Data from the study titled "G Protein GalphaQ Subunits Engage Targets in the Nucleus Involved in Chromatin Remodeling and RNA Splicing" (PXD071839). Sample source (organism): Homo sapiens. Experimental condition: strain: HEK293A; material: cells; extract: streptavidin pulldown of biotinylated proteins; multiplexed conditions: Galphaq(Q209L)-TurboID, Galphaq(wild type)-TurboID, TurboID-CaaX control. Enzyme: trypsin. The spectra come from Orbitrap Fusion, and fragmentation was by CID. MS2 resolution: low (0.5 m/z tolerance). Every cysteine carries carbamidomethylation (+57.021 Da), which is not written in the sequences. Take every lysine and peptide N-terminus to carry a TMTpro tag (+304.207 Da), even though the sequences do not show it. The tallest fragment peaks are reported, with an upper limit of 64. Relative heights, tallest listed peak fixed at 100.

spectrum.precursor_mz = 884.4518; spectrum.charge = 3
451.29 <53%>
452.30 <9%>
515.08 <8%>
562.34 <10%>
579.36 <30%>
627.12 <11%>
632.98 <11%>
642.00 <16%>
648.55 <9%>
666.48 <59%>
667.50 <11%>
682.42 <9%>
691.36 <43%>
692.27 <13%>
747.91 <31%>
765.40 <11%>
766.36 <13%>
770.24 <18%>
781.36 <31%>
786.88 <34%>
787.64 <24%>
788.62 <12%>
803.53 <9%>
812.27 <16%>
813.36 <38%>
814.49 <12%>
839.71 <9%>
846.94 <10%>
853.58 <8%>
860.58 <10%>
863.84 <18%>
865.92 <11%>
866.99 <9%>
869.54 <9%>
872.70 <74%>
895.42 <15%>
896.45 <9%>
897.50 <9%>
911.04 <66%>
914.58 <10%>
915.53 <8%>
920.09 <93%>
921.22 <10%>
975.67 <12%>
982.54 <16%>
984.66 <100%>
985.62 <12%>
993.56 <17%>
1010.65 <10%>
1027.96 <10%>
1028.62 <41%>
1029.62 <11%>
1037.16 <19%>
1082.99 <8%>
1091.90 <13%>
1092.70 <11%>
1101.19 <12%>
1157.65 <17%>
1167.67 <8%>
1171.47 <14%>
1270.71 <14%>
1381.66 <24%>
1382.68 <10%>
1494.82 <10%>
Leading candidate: SSSAEESGQDVLENTFSQK, 99%
Modifications: only the fixed ones
Elemental formula: C99[13C]14H181N25[15N]4O43
Calculated monoisotopic mass: 2650.3219 Da
Error: +4.4 ppm
Intensity explained: 68%
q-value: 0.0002
Source protein: Golgin subfamily B member 1 (GOLGB1, Q14789)
Position in protein: 537-555
Taxon: Homo sapiens
Order not shown by the fragments: S1-E5, G8-Q9
Peak identities:
ion	m/z
y1	451.29
y2	579.36
y3	666.48
y4	813.36
y5	914.58
y6	1028.62
y6(2+)	515.08
y7	1157.65
y8	1270.71
b5	766.36
b6	895.42
b7	982.54
b9	1167.67
b10(2+)	642.00
b11	1381.66
b11(2+)	691.36
b12	1494.82
b12(2+)	747.91
b14(2+)	869.54
b15(2+)	920.09
b16(2+)	993.56
b17(2+)	1037.16
b18(2+)	1101.19
y2-NH3	562.34
b10-H2O(2+)	632.98
b11-H2O(2+)	682.42
b13-H2O(2+)	803.53
b14-H2O(2+)	860.58
b15-H2O(2+)	911.04
b16-H2O(2+)	984.66
b17-H2O(2+)	1027.96
y1+i	452.30
y3+i	667.50
y4+i	814.49
b6+i	896.45
y5+i	915.53
y6+i	1029.62
b11+i	1382.68